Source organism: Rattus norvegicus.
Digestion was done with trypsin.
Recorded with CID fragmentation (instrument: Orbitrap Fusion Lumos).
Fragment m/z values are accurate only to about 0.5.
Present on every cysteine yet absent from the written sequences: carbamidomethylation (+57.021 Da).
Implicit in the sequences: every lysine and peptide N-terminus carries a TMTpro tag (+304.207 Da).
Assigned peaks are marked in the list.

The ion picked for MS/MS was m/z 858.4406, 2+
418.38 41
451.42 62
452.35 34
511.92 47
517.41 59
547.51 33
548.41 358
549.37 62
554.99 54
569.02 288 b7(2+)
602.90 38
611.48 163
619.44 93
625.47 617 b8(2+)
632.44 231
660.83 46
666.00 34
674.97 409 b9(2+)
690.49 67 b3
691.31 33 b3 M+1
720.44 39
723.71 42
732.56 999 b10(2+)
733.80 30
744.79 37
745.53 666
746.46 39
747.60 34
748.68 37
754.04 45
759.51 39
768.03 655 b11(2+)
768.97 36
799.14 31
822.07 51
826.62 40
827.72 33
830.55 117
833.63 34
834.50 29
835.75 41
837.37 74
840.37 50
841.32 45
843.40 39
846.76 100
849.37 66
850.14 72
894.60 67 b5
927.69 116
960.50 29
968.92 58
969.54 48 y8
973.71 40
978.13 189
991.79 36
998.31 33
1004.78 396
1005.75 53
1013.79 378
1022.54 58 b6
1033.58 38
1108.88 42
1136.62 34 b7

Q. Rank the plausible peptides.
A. FTHGFQNIVDAY
Confidence in the match: high